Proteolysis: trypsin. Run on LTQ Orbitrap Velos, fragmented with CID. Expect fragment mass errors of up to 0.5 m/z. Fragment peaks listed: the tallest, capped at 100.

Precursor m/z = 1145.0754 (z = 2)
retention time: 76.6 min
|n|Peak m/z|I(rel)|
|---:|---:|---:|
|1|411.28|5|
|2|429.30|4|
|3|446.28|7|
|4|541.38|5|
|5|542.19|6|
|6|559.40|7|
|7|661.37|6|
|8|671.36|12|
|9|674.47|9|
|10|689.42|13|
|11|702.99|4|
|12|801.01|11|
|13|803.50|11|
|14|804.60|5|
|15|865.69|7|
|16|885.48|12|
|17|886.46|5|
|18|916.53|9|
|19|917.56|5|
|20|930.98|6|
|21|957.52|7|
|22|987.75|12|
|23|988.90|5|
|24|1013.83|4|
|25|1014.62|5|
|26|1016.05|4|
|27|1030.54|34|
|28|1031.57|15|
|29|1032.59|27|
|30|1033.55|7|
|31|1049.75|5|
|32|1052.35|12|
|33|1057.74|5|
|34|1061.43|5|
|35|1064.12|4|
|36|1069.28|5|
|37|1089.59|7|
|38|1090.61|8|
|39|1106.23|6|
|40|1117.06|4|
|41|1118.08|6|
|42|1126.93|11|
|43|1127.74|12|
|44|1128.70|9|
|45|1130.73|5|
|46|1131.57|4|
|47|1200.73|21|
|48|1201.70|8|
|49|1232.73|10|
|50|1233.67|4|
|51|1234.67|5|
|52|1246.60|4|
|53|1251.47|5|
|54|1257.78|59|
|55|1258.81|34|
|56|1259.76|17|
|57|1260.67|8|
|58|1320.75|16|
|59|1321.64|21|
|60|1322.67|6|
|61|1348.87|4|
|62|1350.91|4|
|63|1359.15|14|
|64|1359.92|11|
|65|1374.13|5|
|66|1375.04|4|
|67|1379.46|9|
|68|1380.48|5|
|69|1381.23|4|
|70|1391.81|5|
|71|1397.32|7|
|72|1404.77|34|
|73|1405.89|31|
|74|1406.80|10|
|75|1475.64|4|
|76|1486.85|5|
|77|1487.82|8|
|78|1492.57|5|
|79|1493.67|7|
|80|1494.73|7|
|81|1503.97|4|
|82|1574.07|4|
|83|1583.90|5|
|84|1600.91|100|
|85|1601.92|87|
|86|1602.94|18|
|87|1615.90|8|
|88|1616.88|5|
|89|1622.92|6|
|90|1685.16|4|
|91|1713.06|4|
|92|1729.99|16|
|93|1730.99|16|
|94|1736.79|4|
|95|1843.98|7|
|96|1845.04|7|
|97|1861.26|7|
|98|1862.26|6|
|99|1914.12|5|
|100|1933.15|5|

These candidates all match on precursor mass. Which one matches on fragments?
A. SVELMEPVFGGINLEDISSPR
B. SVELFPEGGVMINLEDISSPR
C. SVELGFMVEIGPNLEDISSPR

Answer: A
In terms of matched b and y ions, the counts are 30 for A, 19 for B and 18 for C.

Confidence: very high
Ions assigned: y4 at 446.28; y5 +I at 559.40; y6 +D at 674.47; y7 +E at 803.50; y8 +L at 916.53; y9 +N at 1030.54; y11 +GI at 1200.73; y12 +G at 1257.78; y13 +F at 1404.77; y13^2+ at 702.99; y14 +V at 1503.97; y15 +P at 1600.91; y15^2+ at 801.01; y16 +E at 1729.99; y16^2+ at 865.69; y18^2+ +LM at 987.75; y19^2+ +E at 1052.35; b6 at 689.42; b8 +PV at 885.48; b9 +F at 1032.59; b10 +G at 1089.59; b12 +GI at 1259.76; b15 +NLE at 1615.90; y5-H2O at 541.38; y15-NH3 at 1583.90; b4-H2O at 411.28; b6-H2O at 671.36; b9-H2O at 1014.62; a6 at 661.37; y7 M+1 at 804.60; b8 M+1 at 886.46; y8 M+1 at 917.56; y9 M+1 at 1031.57; b9 M+1 at 1033.55; y11 M+1 at 1201.70; y12 M+1 at 1258.81; b12 M+1 at 1260.67; y13 M+1 at 1405.89; y15 M+1 at 1601.92; b15 M+1 at 1616.88